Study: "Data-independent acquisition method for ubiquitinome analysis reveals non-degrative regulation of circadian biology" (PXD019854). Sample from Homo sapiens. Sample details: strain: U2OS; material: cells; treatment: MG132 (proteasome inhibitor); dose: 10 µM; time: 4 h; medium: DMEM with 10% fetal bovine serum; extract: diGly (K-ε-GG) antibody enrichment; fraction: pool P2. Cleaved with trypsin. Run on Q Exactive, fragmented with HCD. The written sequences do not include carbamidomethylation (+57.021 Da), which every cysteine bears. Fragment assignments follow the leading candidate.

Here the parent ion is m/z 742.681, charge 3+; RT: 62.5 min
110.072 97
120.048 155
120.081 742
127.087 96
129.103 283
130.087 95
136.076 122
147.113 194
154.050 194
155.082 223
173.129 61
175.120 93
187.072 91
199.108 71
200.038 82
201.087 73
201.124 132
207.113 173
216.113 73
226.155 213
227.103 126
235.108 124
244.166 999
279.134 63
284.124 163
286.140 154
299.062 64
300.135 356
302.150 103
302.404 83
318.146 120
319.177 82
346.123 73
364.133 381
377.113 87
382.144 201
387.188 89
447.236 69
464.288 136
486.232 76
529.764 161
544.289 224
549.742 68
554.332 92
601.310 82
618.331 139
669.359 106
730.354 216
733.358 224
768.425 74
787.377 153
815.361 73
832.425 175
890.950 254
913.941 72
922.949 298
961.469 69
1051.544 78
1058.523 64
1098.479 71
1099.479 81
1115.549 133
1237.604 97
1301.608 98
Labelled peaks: 147.113 is y1, 244.166 is y2, 618.331 is y5, 733.358 is y6, 832.425 is y7, 961.469 is y8, 1058.523 is y9, 529.764 is y9(2+), 1115.549 is y10, 1301.608 is y12, 922.949 is y16(2+), 235.108 is b2, 382.144 is b3, 129.103 is y1-18, 130.087 is y1-17, 226.155 is y2-18, 554.332 is y5-64, 669.359 is y6-64, 768.425 is y7-64, 1051.544 is y10-64, 1237.604 is y12-64, 890.950 is y16-64(2+), 913.941 is y16-18(2+), 318.146 is b3-64, 364.133 is b3-18, 207.113 is a2, 127.087 is internal PG-28, 155.082 is internal PG, 187.072 is internal GE, 199.108 is internal PE-28, 227.103 is internal PE, 284.124 is internal EGP, 302.150 is internal PGF, 377.113 is internal DM(ox)N, 447.236 is internal GFK(gg), 486.232 is internal K(gg)GEG, 544.289 is internal PGFK(gg), 601.310 is internal PGFK(gg)G, 730.354 is internal PGFK(gg)GE, 120.081 is F immonium
ID: FSM(ox)PGFK(gg)GEGPEVDM(ox)NLPK
Confidence: 99%
Elemental formula: C97H148N24O32S2
Theoretical neutral mass: 2225.0133 Da
Bonds covered: 11 of 18
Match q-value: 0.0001
Protein match: Neuroblast differentiation-associated protein AHNAK (AHNAK, Q09666)
Location: 1518-1536
Species: Homo sapiens
Measured neutral mass: 2225.021 Da
Residues whose order the peaks leave open: F1-S2, P4-K7, G8-E9, M15-L17